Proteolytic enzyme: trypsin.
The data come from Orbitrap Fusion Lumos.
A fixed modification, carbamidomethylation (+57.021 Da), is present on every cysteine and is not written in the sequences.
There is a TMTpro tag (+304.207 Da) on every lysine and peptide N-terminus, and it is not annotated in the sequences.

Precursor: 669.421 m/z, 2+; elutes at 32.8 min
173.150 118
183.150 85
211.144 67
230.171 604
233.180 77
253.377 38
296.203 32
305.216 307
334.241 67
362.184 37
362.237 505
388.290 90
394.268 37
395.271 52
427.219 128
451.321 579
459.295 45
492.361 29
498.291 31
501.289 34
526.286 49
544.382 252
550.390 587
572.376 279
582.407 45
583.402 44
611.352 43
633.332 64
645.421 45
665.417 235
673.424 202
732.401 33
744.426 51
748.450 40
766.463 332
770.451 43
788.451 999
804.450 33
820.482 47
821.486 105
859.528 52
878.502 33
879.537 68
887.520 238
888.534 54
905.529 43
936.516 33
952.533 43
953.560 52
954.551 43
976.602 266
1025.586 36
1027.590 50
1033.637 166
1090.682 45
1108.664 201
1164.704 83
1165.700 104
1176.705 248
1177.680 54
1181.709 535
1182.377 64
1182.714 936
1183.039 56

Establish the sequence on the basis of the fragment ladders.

From precursor m/z 669.421 and charge 2+, the neutral mass comes to 1336.827 Da.

The y series goes from the C-terminus, and its starting value is water plus a proton (19.018):
y1 451.321: +432.303 = K(+304.21)
y2 550.390: +99.069 = V
y3 665.417: +115.027 = D
y4 766.463: +101.046 = T
y6 976.602: +210.139 = a gap that could be L/I + P
Subtract the last y ion from the whole peptide (MH+): 361.23 = G with the terminal +304.21

Take a proton (1.007) as the start and read the b series from the N-terminus:
b1 362.237: +361.230 = G with the terminal +304.21
b2 459.295: +97.058 = P
b3 572.376: +113.081 = L/I
b4 673.424: +101.048 = T
b5 788.451: +115.027 = D
b6 887.520: +99.069 = V
Step from the final b ion to the whole peptide (MH+ - H2O): 432.30 = K(+304.21)

This spectrum was matched to GPLTDVK, which has a computed mass of 1336.821 Da. The ladders do not distinguish L from I.

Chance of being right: 99%
Identified fragments: 183.15 internal PL-CO | 211.14 internal PL | 305.22 intact tag | 334.24 a(1) | 362.24 b(1) | 427.22 internal PLTD | 451.32 y(1) | 459.30 b(2) | 526.29 internal PLTDV | 544.38 a(3) | 550.39 y(2) | 572.38 b(3) | 665.42 y(3) | 673.42 b(4) | 748.45 y(4)-H2O | 766.46 y(4) | 788.45 b(5) | 859.53 a(6) | 887.52 b(6) | 976.60 y(6)